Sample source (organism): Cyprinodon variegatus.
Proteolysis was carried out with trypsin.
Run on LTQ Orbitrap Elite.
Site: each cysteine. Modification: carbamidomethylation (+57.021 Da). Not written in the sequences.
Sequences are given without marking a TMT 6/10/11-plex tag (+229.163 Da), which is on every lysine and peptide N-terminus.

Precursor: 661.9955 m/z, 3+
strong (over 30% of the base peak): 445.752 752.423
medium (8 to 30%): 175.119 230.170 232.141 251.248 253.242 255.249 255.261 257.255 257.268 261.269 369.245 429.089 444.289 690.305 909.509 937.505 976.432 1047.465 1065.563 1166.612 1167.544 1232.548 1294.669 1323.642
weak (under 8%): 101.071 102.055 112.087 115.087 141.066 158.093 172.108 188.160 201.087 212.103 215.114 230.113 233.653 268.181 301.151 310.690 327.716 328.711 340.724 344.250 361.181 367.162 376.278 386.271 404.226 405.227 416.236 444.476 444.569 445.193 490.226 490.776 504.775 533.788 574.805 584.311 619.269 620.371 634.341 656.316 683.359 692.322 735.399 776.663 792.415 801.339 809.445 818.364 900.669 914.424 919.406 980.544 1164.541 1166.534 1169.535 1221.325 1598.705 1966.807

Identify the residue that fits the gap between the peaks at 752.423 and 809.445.
A difference of 57.022 is observed; it matches glycine (G), residue mass 57.021.

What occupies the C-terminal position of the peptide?
It is arginine (R).

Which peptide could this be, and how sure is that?
RPPGDGQAGTQAEEEGR
Match probability: 0.99

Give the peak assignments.
y1 175.12, y2 232.14, y3 361.18, y4 490.23, y5 619.27, y6 690.31, y7 818.36, y8 919.41, y9 976.43, y10 1047.47, y12 1232.55, y16 1598.71, b1 386.27, b5 752.42, b6 809.45, b6++ 405.23, b7 937.51, b8++ 504.78, b9 1065.56, b10 1166.61, b11 1294.67, b12++ 683.36, y1-NH3 158.09, y2-NH3 215.11, y7-NH3 801.34, b2-NH3++ 233.65, b4-NH3 620.37, b4-NH3++ 310.69, b5-NH3 735.40, b6-NH3 792.42, b10-H2O++ 574.81, a7 909.51, p-NH3+++ 656.32, internal AGT-H2O 212.10, internal AGT 230.11, internal TQA 301.15, internal PPGD 367.16, imm. Q 101.07, imm. E 102.06, imm. R-NH3 112.09, tag ion 230.17

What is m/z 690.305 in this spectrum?
mz=690.305; ion=y6; description=the last 6 residues (AEEEGR), charge 1+

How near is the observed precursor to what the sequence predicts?
The calculated m/z equals 661.9942; accordingly, the error equals +1.9 ppm.

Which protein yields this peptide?
Cingulin-like (A0A3Q2D845), residues 135 to 151; number of other genes with the same peptide: 1.